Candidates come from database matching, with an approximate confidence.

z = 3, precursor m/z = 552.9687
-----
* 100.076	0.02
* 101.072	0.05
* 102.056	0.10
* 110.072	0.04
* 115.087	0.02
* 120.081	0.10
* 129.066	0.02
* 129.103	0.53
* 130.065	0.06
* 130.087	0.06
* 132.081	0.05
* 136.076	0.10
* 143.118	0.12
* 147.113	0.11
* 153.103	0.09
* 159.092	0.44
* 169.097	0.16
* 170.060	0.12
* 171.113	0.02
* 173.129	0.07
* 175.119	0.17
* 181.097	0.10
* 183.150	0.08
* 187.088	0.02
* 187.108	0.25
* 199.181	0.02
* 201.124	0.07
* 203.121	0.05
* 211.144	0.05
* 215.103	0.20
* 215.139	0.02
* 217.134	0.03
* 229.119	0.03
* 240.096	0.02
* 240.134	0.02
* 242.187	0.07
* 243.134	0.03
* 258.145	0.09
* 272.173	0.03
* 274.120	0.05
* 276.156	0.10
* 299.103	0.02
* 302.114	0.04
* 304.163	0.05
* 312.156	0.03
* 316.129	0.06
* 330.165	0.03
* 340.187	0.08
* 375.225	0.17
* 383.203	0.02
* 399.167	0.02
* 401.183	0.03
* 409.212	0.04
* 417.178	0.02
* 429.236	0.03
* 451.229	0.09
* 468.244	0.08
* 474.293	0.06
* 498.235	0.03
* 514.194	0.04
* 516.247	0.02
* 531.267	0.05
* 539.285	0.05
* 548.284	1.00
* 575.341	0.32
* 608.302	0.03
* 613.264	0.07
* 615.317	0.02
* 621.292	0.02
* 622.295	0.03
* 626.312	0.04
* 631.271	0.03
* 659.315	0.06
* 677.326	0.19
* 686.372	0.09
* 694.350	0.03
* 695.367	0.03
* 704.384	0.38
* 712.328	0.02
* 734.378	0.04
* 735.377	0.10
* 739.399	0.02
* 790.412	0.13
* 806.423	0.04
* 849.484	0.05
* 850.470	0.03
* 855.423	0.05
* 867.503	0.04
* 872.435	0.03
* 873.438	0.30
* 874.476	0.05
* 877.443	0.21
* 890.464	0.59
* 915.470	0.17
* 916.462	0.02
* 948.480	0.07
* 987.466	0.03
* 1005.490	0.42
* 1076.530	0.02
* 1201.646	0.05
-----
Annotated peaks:
175.12  y1 +R
304.16  y2 +E
451.23  y3 +F
548.28  y4 +P
677.33  y5 +E
790.41  y6 +L
877.44  y7 +S
948.48  y8 +A
1076.53  y9 +Q
242.19  b2 +LK
867.50  b8
659.32  y5-H2O
330.17  y5-H2O^2
849.48  b8-H2O
850.47  b8-NH3
340.19  int. PLE
468.24  int. PLEQ
539.29  int. PLEQA
626.31  int. PLEQAS
101.07  immonium Q
102.06  immonium E
120.08  immonium F
Candidate sequences:
1. LKPLEQASLEPFER	very high
Modifications: none
Error: -2.4 ppm
Share of listed intensity explained: 28%
Cleavages seen: 10 of 13
Source protein: rRNA 2'-O-methyltransferase fibrillarin (Tb10.6k15.3160, Q38AL4)

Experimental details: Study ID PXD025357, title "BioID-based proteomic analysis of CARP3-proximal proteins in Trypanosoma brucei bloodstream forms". The material is from Trypanosoma brucei. Sample details: material: cells; time: bloodstream form. The enzyme used for digestion was trypsin. Mass spectrometer used: Q Exactive. Where isotope peaks gave a fragment's charge, it was converted to its singly charged m/z.